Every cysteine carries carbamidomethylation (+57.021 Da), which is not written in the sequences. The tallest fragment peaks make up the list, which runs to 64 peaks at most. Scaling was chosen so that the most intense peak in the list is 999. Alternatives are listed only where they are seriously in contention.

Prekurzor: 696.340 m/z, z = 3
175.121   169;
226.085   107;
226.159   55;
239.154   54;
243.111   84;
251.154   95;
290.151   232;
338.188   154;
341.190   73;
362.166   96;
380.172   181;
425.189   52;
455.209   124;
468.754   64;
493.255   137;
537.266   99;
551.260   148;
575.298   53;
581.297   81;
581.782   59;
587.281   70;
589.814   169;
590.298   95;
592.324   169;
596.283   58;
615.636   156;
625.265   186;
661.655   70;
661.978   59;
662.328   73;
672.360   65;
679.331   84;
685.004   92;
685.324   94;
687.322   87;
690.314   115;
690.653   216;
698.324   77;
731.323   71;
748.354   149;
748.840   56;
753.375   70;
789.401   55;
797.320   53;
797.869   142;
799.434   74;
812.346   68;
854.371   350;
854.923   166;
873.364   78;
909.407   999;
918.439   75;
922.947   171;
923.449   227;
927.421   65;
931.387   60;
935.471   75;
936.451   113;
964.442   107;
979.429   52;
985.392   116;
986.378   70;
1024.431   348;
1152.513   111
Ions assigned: 175.12: y(1), 226.09: b(2)-NH3, 243.11: b(2), 251.15: internal HL, 338.19: y(2), 362.17: b(3)-H2O, 380.17: b(3), 455.21: y(7)(2+), 493.26: b(4), 575.30: b(5)-NH3, 581.30: b(10)-NH3(2+), 589.81: b(10)(2+), 592.32: b(5), 596.28: y(4), 615.64: y(15)(3+), 662.33: b(6)-NH3, 687.32: b(12)-NH3(2+), 690.65: precursor-NH3(3+), 748.35: y(12)(2+), 789.40: b(7)-H2O, 797.87: y(13)(2+), 812.35: y(6), 909.41: y(7), 918.44: b(8)-NH3, 922.95: y(15)(2+), 923.45: y(15)(2+) M+1, 935.47: b(8), 1024.43: y(8), 1152.51: y(9)
Proposed peptide: NQHLVSQQKDPDTEEYR
Confidence: 99%
Close rivals: none close
Modified residues: none
Formula: C87H135N27O33
Matched intensity: 58%
Cleavages seen: 11 of 16
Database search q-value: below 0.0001
Source protein: Nucleoprotein TPR (TPR, P12270)
Taxon: Homo sapiens
Order taken from the database: N1-Q2, S6-Q8, D12-T13

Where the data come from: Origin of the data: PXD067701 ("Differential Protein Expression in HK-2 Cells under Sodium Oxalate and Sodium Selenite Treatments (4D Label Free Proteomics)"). The sample comes from Homo sapiens. Sample details: strain: HK-2; material: cells. The proteins were cleaved with trypsin. Instrument = Q Exactive; fragmentation = HCD.